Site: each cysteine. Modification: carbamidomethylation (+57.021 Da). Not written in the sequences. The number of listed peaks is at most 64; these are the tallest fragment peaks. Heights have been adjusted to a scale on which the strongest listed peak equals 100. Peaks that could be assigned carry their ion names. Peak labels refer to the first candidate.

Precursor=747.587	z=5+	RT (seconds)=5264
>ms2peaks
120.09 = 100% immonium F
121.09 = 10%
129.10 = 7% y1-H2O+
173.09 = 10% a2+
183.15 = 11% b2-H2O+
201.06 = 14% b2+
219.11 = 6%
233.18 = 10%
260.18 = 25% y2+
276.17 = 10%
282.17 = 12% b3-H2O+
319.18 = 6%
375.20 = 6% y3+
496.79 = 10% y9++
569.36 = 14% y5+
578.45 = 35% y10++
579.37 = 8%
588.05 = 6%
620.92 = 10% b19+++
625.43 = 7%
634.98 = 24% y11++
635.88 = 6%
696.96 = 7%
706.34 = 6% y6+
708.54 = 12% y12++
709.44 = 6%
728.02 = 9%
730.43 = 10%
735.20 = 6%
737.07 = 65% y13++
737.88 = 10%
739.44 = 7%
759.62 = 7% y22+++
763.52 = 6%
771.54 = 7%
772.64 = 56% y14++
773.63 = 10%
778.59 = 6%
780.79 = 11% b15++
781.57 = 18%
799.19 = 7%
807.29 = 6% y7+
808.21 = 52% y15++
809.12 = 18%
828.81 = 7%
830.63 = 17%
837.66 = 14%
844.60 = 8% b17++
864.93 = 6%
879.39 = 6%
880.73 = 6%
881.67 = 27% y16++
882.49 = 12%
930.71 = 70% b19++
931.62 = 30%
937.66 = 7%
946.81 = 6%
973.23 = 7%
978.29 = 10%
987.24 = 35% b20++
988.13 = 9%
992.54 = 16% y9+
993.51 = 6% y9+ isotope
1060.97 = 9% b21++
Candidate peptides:
* VTVPAHPVDKVVDTTGAGDLFAAGFLYGQTHGHDLK 99%
Modified residues: none | Monoisotopic mass: 3732.8900 Da | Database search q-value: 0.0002 | Observed mass: 3732.899 Da | Stretches of unproven order: V1-T2, V3-T14, G16-A17, G18-D19, G28-Q29, G32-H33, L35-K36

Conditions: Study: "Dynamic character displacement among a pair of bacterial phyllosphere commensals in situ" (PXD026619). Species listed for the study: Rhizobium sp. Leaf68 and Sphingomonas sp. Leaf257. The protein sample was treated with trypsin for digestion. Instrument used: Orbitrap Fusion. Fragmentation used: HCD. Expect fragment mass errors of up to 0.5 m/z.